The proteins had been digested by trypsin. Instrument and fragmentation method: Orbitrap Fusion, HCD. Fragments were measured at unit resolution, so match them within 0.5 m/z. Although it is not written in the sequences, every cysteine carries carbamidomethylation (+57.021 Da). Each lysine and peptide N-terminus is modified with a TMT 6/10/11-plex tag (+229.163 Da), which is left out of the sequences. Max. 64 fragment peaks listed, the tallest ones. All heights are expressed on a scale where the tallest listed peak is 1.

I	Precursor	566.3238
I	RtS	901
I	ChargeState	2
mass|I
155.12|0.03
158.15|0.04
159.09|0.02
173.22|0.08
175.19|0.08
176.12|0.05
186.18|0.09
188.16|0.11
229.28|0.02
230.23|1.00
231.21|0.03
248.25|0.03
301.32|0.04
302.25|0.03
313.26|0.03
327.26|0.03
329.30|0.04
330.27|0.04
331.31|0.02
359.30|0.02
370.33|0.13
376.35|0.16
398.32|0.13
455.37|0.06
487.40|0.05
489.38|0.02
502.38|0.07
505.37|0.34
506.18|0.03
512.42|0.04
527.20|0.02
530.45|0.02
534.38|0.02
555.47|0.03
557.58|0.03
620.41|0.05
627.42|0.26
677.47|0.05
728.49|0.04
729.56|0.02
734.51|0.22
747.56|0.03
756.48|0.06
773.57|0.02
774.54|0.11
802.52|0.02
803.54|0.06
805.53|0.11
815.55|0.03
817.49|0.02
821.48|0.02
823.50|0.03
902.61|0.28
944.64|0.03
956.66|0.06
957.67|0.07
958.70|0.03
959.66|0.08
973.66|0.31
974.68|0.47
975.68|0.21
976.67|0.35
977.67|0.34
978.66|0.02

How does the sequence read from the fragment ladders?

Given a precursor m/z of 566.3238 and a charge of 2+, the neutral mass equals 1130.633 Da.

Beginning at water plus a proton (19.018), read the y ions from the C-terminus:
y1 376.35: +357.33 = K(+229.16)
y2 505.37: +129.02 = E
y3 620.41: +115.04 = D
y4 677.47: +57.06 = G
y5 734.51: +57.04 = G
y6 805.53: +71.02 = A
Between the last y ion and the whole peptide (MH+): 326.11 = P with the terminal +229.16

Here is the b series, read from the N-terminus and starting from a proton (1.007):
b1 327.26: +326.25 = P with the terminal +229.16
b2 398.32: +71.06 = A
b3 455.37: +57.05 = G
b4 512.42: +57.05 = G
b5 627.42: +115.00 = D
b6 756.48: +129.06 = E
Gap from the last b ion to MH+ - H2O: 357.15 = K(+229.16)

Calculated mass 1130.634 Da; matched peptide PAGGDEK.

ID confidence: 99%
Fragment annotation: {"y1": 376.35, "y2": 505.37, "y3": 620.41, "y4": 677.47, "y5": 734.51, "y6": 805.53, "b1": 327.26, "b2": 398.32, "b3": 455.37, "b4": 512.42, "b5": 627.42, "b6": 756.48, "y2-18": 487.40, "a2": 370.33, "a6": 728.49, "y2 iso1": 506.18}